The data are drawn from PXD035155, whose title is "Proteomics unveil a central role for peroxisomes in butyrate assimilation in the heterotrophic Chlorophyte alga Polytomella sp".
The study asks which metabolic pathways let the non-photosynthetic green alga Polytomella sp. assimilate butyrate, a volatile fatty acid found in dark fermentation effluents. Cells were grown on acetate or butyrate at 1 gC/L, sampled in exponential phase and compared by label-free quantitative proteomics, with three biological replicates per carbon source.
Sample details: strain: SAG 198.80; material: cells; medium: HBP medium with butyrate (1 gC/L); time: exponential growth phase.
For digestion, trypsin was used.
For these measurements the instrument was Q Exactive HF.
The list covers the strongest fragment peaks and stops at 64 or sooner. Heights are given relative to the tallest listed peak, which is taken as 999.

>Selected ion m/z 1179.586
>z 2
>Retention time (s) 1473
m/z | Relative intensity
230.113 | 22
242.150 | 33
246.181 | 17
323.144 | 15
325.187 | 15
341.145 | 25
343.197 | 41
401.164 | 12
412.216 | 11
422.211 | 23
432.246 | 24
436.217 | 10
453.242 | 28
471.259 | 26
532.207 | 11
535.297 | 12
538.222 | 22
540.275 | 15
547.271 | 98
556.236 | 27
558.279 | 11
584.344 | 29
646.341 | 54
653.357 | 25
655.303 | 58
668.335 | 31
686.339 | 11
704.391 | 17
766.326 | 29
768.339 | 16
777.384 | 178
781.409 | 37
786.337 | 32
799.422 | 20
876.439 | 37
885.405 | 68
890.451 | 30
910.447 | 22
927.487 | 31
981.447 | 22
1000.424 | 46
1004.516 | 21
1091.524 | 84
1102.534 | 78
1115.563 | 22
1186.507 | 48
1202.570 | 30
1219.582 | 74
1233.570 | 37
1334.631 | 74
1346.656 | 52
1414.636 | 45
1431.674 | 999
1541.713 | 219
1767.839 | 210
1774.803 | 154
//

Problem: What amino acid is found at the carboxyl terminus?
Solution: Lysine, K.

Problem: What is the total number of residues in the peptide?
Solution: 21 residues in total.

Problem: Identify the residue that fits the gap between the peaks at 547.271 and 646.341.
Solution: The residue matching the gap of 99.070 is valine (V), residue mass 99.068.

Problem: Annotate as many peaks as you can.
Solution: y2+ (246.181); y4+ (432.246); y5+ (547.271); y6+ (646.341); y7+ (777.384); y8+ (876.439); y9+ (1004.516); y10+ (1091.524); y11+ (1219.582); y12+ (1334.631); y13+ (1431.674); y16+ (1774.803); b2+ (242.150); b3+ (343.197); b4+ (471.259); b5+ (584.344); b7+ (799.422); b8+ (927.487); y11-NH3+ (1202.570); y13-NH3+ (1414.636); y14-H2O+ (1541.713); b3-H2O+ (325.187); b4-H2O+ (453.242); b6-H2O+ (653.357); b7-H2O+ (781.409); b8-NH3+ (910.447); QT internal (230.113); QPD internal (341.145); VDAD internal (401.164); PDQSQ internal (556.236); PDQSQV internal (655.303)

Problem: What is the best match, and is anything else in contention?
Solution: LQTQLSQQPDQSQVMVDADVK [firm, 99%]

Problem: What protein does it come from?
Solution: Mitochondrial import receptor subunit TOM40 (PPAR00522_LOCUS12529, A0A7S0V429, Polytomella parva), residues 142 to 162.